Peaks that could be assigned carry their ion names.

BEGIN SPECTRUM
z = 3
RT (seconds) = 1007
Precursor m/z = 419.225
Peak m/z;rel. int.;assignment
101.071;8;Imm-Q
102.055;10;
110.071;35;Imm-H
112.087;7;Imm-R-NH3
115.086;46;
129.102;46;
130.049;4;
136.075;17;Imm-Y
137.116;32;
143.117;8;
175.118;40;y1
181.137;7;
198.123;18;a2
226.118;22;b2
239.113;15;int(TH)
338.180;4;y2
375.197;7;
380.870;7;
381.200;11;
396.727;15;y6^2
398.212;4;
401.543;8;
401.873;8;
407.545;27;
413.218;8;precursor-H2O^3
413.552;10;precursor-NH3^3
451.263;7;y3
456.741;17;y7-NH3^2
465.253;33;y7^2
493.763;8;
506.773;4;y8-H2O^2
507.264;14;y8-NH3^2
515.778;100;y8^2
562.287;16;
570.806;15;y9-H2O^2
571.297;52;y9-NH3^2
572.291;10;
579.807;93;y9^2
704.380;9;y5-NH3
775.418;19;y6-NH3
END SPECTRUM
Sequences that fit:
- PQTHANRIYR, 0.99
Modified residues: none
Molecular formula: C54H86N20O15
Monoisotopic mass: 1254.6582 Da
Cleavages seen: 7 of 9
Order taken from the database: A5-R7

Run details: The biological material was derived from Homo sapiens. Conditions of this sample: material: cell lysate; method: SILAC, Q Exactive; silac pair: MCF-10A vs MCF-7. Fragmentation: HCD.